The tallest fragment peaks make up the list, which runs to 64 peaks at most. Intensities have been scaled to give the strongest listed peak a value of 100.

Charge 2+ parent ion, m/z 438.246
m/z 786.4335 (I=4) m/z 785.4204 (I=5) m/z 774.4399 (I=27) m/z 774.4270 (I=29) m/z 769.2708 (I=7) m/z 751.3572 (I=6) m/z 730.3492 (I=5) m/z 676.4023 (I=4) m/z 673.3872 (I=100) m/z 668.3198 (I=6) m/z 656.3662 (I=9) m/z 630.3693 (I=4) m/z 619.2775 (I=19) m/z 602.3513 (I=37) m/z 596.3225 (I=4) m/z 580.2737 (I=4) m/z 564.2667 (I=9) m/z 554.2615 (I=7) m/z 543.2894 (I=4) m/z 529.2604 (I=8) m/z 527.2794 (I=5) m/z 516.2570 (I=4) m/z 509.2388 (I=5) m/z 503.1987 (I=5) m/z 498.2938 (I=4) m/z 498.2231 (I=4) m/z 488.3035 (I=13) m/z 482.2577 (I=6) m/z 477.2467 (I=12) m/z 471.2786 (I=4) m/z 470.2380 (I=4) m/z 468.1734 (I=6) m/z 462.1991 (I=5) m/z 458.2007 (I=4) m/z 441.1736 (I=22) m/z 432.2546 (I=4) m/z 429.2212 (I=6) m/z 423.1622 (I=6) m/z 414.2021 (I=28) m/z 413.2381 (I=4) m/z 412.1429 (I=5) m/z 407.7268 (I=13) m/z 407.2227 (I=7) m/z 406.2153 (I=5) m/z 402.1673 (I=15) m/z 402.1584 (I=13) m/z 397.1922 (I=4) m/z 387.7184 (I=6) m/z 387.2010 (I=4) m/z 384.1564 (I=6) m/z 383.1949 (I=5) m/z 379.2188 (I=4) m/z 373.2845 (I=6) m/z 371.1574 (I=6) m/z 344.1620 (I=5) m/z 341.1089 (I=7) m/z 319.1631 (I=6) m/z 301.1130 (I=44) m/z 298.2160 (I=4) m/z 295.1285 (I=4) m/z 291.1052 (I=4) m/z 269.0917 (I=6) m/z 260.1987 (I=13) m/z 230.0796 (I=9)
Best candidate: TTANDILK
Certainty: 99%
Other possibilities: none
PTMs: none | Monoisotopic mass: 874.4760 Da | Backbone bonds with an ion: 6 of 7 | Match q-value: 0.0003 | Neutral mass: 874.477 Da
Fragment ions: 260.1987: y2 | 301.1130: int. AND | 371.1574: b4-NH3 | 373.2845: y3 | 387.7184: y7^2 | 414.2021: int. ANDI | 471.2786: y4-NH3 | 488.3035: y4 | 602.3513: y5 | 656.3662: y6-NH3 | 673.3872: y6 | 774.4399: y7

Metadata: This one is from Brucella abortus. Experimental condition: material: cell lysate; extract: Strep-tag affinity pull-down of MpcA (MagStrep XT beads). The protease used was trypsin. Instrument used: timsTOF Pro.